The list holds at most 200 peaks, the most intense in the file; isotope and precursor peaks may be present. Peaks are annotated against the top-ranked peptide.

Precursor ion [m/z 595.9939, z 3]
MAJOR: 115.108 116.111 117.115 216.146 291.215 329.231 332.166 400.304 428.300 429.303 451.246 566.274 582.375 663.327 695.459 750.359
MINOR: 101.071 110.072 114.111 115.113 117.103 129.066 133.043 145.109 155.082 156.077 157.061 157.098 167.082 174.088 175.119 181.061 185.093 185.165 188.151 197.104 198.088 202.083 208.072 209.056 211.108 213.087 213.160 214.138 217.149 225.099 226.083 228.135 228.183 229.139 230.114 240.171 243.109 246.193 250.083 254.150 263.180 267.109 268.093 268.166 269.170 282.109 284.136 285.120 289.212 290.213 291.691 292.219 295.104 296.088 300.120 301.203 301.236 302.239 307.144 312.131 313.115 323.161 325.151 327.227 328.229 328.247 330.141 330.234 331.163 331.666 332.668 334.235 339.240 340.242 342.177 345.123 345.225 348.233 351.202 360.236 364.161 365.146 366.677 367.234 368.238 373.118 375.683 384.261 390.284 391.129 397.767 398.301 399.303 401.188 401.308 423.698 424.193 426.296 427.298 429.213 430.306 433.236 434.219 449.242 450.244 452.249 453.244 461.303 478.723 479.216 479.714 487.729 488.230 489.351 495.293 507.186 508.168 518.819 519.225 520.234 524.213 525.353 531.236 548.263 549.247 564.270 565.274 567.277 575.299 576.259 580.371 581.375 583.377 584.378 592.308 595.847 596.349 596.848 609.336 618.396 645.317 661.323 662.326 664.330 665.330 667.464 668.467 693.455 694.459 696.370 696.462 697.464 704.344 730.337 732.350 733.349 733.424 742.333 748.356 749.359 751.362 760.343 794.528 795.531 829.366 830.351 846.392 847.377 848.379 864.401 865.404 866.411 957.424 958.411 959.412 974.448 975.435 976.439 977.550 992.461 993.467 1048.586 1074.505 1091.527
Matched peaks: 101.071 imm(Q); 114.111 reporter; 115.108 reporter; 115.113 reporter; 116.111 reporter; 117.103 reporter; 117.115 reporter; 133.043 imm(C(cam)); 145.109 cleaved tag; 155.082 int(PG); 157.098 int(SP-CO); 167.082 int(SP-H2O); 174.088 int(NS-CO); 185.093 int(SP); 185.165 int(IV-CO); 188.151 a1; 202.083 int(NS); 213.087 int(PD); 213.160 int(IV); 216.146 b1; 217.149 b1 iso1; 228.135 int(VQ); 229.139 int(VQ) iso1; 243.109 int(QN); 254.150 int(VPG); 268.166 int(PGI); 269.170 int(PGI) iso1; 282.109 int(SPD-H2O); 291.215 y1; 292.219 y1 iso1; 300.120 int(SPD); 301.236 a2; 302.239 a2 iso1; 312.131 int(QNS-H2O); 323.161 y4-H2O²⁺; 329.231 b2; 330.141 int(QNS); 330.234 b2 iso1; 332.166 y4²⁺; 332.668 y4²⁺ iso1; 342.177 int(VQN); 366.677 y5-H2O²⁺; 367.234 int(IVPG); 368.238 int(IVPG) iso1; 373.118 int(PDC[Carbamidomethyl]); 375.683 y5²⁺; 400.304 a3; 401.308 a3 iso1; 423.698 y6-H2O²⁺; 424.193 y6-NH3²⁺; 428.300 b3; 429.213 int(VQNS); 429.303 b3 iso1; 430.306 b3 iso2; 433.236 y2-H2O; 434.219 y2-NH3; 451.246 y2; 452.249 y2 iso1; 487.729 y7-H2O²⁺; 488.230 y7-H2O²⁺ iso1; 495.293 int(PGIVQ); 525.353 b4; 548.263 y3-H2O; 549.247 y3-NH3; 566.274 y3; 567.277 y3 iso1; 582.375 b5; 583.377 b5 iso1; 584.378 b5 iso2; 609.336 int(PGIVQN); 645.317 y4-H2O; 663.327 y4; 664.330 y4 iso1; 665.330 y4 iso2; 667.464 a6; 668.467 a6 iso1; 695.459 b6; 696.462 b6 iso1; 697.464 b6 iso2; 732.350 y5-H2O; 733.349 y5-H2O iso1; 750.359 y5; 751.362 y5 iso1; 794.528 b7; 795.531 b7 iso1; 846.392 y6-H2O; 847.377 y6-NH3; 848.379 y6-NH3 iso1; 864.401 y6; 865.404 y6 iso1; 866.411 y6 iso2; 974.448 y7-H2O; 975.435 y7-NH3; 976.439 y7-NH3 iso1; 992.461 y7; 993.467 y7 iso1; 1074.505 y8-NH3; 1091.527 y8
Best hit: [iTRAQ4plex]-AIVPGIVQNSPDC[Carbamidomethyl]K[iTRAQ4plex], 0.99
Modifications: an iTRAQ 4-plex tag on the N-terminus, carbamidomethylation on C13 and an iTRAQ 4-plex tag on K14 | Chemical formula: C72[13C]6H132N20[15N]2O23S | Calculated monoisotopic mass: 1784.9698 Da | Error: -5.6 ppm | Intensity explained: 86% | Protein: L-lactate dehydrogenase C chain (Ldhc, P00342) | Location: 119-132 | Protein's organism: Mus musculus | Precursor neutral mass: 1784.960 Da | Order not fixed by the main ion series: none

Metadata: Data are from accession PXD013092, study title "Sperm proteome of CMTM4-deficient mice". The sample was prepared from Mus musculus. Recorded for this sample: material: sperm; itraq mix: Cmtm4 knockout and wild type. Protease for the digest: trypsin. The instrument used was Q Exactive.